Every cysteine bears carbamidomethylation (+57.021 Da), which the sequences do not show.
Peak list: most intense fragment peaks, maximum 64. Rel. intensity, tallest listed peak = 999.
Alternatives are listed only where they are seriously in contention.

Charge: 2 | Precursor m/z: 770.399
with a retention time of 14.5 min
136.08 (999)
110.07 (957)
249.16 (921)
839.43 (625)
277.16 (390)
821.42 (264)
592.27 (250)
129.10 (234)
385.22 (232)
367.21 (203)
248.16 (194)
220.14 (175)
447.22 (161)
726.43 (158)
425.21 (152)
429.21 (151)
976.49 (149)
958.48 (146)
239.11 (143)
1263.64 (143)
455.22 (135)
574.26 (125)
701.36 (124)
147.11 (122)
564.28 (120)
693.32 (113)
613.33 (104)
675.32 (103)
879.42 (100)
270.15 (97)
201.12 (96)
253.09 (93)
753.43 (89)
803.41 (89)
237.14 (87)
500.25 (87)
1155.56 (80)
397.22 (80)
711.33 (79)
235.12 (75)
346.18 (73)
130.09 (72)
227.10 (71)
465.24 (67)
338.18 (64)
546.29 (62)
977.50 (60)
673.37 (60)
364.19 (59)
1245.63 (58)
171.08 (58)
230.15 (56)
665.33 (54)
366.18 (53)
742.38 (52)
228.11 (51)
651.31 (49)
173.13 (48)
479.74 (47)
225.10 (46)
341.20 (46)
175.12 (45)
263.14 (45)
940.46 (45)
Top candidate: YISTVHPEIDHTK
Match confidence: 0.99
Alternative assignments: none
Chemical formula: C69H106N18O22
Matched intensity: 81%
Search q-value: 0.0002
Species: Saccharomyces cerevisiae
Residues the ladder does not order: Y1-I2, S3-T4
Annotation: 110.07 [imm(H)] | 129.10 [y1-H2O] | 130.09 [y1-NH3] | 136.08 [imm(Y)] | 147.11 [y1] | 173.13 [internal-IS-CO] | 201.12 [internal-IS] | 225.10 [internal-DH-CO] | 227.10 [internal-PE] | 230.15 [y2-H2O] | 235.12 [internal-HP] | 237.14 [internal-VH] | 239.11 [internal-HT] | 248.16 [y2] | 249.16 [a2] | 253.09 [internal-DH] | 277.16 [b2] | 338.18 [internal-TVH] | 346.18 [b3-H2O] | 366.18 [internal-IDH] | 367.21 [y3-H2O] | 385.22 [y3] | 425.21 [internal-STVH] | 447.22 [b4-H2O] | 455.22 [internal-PEID] | 465.24 [b4] | 479.74 [y8-H2O(2+)] | 500.25 [y4] | 546.29 [b5-H2O] | 592.27 [internal-PEIDH] | 613.33 [y5] | 673.37 [a6] | 693.32 [internal-PEIDHT] | 701.36 [b6] | 742.38 [y6] | 821.42 [y7-H2O] | 839.43 [y7] | 958.48 [y8-H2O] | 976.49 [y8] | 1155.56 [b10] | 1245.63 [y11-H2O] | 1263.64 [y11]

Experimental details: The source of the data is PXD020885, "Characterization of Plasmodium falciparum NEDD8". Source species: Saccharomyces cerevisiae. Recorded for this sample: strain: BY4741; material: anti-HA immunoprecipitate of cell lysate; genotype: rub1 deletion expressing HA-tagged P. falciparum NEDD8; treatment: anti-HA immunoprecipitation; medium: YPD; extract: in-gel tryptic digest. Protease for the digest: trypsin. MS instrument: Q Exactive HF | fragmentation: HCD.